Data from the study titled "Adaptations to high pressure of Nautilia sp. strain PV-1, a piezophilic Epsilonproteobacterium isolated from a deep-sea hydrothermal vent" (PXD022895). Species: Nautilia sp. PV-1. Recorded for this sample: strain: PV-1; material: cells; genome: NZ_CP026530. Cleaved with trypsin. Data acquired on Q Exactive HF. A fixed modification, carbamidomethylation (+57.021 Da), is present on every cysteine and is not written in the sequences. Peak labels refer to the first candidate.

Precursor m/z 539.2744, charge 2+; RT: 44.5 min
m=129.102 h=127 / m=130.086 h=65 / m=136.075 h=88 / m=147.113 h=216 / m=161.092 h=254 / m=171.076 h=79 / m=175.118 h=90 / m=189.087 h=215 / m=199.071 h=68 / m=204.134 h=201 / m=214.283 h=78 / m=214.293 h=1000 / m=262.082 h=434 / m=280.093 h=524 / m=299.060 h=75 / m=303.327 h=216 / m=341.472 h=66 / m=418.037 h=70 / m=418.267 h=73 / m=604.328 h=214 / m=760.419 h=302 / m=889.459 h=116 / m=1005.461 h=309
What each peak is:
y1-18	129.102
y1-17	130.086
y1	147.113
a2	161.092
b2-18	171.076
b2	189.087
y2	204.134
y4	418.267
y6	604.328
y8	760.419
y9	889.459
What it could be:
  TSEGVADTIGK (confidence 0.99)
Modified residues: none
Molecular formula: C44H76N12O19
Precursor mass error: -0.7 ppm
Explained intensity: 38%
Bonds covered: 6 of 10
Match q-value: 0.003
Source protein: Phosphate acyltransferase (plsX, B9L888)
Precursor neutral mass: 1076.534 Da